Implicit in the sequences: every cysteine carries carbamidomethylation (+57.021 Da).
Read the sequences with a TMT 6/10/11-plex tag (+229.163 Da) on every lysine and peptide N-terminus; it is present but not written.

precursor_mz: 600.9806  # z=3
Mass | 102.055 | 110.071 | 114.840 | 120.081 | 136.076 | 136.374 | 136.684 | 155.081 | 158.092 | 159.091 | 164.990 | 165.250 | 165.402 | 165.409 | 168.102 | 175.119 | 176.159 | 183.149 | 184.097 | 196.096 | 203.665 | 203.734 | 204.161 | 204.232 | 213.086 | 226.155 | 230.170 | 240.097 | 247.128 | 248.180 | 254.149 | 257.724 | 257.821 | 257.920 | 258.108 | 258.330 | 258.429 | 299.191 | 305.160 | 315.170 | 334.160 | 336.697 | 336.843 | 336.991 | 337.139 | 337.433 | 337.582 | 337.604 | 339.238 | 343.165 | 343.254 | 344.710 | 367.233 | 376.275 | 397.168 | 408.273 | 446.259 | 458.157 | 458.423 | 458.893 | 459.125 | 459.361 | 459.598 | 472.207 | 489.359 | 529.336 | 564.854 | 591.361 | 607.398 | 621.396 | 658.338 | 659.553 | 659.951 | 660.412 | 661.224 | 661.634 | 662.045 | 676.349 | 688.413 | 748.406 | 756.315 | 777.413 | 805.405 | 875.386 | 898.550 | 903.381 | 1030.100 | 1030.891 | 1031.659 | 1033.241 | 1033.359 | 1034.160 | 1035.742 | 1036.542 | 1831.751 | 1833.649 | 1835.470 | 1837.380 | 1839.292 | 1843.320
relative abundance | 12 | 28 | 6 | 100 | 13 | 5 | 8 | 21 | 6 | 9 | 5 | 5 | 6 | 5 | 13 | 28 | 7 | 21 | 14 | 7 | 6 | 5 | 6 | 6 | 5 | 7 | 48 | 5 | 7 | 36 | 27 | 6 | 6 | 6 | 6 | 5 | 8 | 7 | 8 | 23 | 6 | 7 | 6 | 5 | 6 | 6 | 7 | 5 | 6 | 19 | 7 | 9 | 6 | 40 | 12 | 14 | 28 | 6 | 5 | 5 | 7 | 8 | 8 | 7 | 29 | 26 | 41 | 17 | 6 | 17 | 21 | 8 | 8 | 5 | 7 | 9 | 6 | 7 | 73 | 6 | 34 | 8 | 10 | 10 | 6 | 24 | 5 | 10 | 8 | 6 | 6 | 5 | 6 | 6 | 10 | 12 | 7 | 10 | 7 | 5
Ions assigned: 175.119 -> y1; 591.361 -> y5; 688.413 -> y6; 344.710 -> y6(2+); 898.550 -> y8; 397.168 -> b1; 756.315 -> b4; 903.381 -> b5; 158.092 -> y1-NH3; 305.160 -> y2-NH3; 446.259 -> b2-H3PO4; 658.338 -> b4-H3PO4; 805.405 -> b5-H3PO4; 875.386 -> a5; 254.149 -> int(PGV); 367.233 -> int(IPGV); 120.081 -> imm F; 230.170 -> cleaved tag
Candidates, best first:
1. S(+79.97)FPDFPIPGVLFR - firm, 99%
Precursor mass error: -0.8 ppm
From protein: Adenine phosphoribosyltransferase (Aprt, P08030)
Organism: Mus musculus
Order not fixed by the main ion series: F2-D4, P6-I7, G9-F12

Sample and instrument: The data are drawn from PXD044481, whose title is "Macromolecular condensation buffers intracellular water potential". Species: Mus musculus. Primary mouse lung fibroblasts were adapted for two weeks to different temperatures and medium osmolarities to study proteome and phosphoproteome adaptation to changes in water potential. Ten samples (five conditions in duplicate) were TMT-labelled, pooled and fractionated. Experimental condition: material: primary lung fibroblasts; tmt channels: control, hypoosmotic, hyperosmotic, low temperature, high temperature (duplicates) mixed in one run. The digestion used trypsin. Acquired on Q Exactive with HCD.